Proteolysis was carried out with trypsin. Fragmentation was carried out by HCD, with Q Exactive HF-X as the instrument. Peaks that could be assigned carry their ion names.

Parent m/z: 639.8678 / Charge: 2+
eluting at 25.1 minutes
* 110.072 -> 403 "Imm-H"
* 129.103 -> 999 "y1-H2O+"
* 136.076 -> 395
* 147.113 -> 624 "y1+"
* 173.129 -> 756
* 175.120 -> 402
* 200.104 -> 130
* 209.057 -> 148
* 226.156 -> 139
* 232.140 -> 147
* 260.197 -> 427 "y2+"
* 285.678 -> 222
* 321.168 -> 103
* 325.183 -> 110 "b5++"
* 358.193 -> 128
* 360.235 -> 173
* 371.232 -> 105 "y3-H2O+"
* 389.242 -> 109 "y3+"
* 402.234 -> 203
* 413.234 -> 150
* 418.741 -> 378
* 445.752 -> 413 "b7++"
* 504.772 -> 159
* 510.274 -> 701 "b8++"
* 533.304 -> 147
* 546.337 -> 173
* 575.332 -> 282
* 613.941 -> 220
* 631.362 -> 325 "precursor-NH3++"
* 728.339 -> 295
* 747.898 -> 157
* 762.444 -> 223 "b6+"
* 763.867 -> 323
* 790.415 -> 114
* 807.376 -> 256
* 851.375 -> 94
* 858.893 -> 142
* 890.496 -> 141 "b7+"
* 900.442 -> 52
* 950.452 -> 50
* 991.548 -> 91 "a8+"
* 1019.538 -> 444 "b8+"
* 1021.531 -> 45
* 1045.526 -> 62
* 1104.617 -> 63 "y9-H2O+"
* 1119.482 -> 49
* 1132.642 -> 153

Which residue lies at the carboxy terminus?
K = lysine.

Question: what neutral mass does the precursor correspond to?
The m/z less the proton mass (1.00728), all multiplied by 2, is 1277.721 Da.

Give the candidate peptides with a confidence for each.
RLHNQLQELK [firm]